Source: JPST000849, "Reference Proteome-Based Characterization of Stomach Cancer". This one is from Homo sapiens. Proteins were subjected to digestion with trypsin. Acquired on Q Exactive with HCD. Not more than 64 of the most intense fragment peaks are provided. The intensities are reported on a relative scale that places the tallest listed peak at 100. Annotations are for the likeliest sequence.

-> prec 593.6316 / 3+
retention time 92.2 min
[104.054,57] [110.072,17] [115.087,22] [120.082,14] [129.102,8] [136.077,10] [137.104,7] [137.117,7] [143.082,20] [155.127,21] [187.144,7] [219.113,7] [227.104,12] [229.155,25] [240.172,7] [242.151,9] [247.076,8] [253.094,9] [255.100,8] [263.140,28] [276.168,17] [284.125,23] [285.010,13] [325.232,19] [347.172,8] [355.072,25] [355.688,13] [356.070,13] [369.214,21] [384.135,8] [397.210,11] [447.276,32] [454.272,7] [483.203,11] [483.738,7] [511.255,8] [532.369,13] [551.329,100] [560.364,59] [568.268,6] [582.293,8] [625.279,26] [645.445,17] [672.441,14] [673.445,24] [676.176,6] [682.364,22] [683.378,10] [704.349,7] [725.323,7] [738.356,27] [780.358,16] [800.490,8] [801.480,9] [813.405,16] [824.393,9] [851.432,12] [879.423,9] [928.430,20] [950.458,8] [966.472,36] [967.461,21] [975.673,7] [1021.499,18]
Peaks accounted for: {"y1 +K(+8)": 155.127, "y3 +GI": 325.232, "y4 +E": 454.272, "y5 +P": 551.329, "y5++": 276.168, "y6 +M": 682.364, "y7 +M": 813.405, "y8 +D": 928.430, "b2 +AA": 143.082, "b3 +V": 242.151, "b6 +MHD": 625.279, "b7 +I": 738.356, "b8 +L": 851.432, "b9 +D": 966.472, "b9++": 483.738, "y1-H2O": 137.117, "a2": 115.087, "internal PE": 227.104, "internal DM": 247.076, "internal HD": 253.094, "internal PEG": 284.125, "internal MHD": 384.135, "internal PEGI": 397.210, "internal VMHD": 483.203, "imm M": 104.054, "imm H": 110.072}
Possible identities:
1) AAVMHDILDMMPEGIK(+8) | almost certain
Modifications: a heavy SILAC label on K16; Elemental formula: C70[13C]6H127N17[15N]2O23S3; Precursor mass error: +4.1 ppm; Share of listed intensity explained: 51%; Protein match: Pre-mRNA-processing-splicing factor 8 (PRPF8, Q6P2Q9); Residues: 687-702; Order not shown by the fragments: M4-D6, G14-I15